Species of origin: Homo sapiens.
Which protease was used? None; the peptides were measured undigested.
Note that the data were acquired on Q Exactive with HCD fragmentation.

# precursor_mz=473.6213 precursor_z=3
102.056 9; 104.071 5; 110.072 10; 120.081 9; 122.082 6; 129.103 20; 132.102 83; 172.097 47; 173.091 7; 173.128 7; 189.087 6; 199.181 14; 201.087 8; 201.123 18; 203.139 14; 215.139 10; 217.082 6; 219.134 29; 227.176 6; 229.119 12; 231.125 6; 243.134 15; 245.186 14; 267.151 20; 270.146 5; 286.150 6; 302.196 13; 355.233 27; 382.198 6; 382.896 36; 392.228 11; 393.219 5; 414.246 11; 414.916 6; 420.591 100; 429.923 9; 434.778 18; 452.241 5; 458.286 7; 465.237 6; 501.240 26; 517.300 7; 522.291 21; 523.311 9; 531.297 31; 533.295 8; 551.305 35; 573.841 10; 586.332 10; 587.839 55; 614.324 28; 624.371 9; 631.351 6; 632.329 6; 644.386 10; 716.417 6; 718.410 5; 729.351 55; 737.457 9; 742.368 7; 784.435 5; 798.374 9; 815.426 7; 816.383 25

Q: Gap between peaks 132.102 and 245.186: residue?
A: The residue mass of leucine or isoleucine (L/I) is 113.084, which matches the gap of 113.084.

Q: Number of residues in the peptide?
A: 12 residues.

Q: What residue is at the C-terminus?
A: L/I (leucine or isoleucine).

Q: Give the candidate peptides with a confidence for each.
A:
  REKHPDGKILII (confident, 99%)

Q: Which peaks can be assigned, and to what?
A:
- 132.102: y1
- 245.186: y2
- 434.778: y8^2+
- 286.150: b2
- 414.246: b3
- 551.305: b4
- 382.198: b6^2+
- 531.297: b9^2+
- 587.839: b10^2+
- 644.386: b11^2+
- 227.176: y2-H2O
- 533.295: b4-H2O
- 267.151: b4-H2O^2+
- 522.291: b9-H2O^2+
- 523.311: a4
- 624.371: PDGKIL internal
- 102.056: immonium E
- 110.072: immonium H

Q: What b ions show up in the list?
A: b2, b3, b4, b6, b9, b10 and b11.

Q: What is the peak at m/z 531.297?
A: m/z 531.297 is labelled b9^2+, which refers to the first 9 residues (REKHPDGKI), charge 2+.

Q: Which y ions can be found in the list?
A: y1, y2 and y8.

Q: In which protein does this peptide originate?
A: ATP-citrate synthase (ACLY, P53396), residues 329 to 340.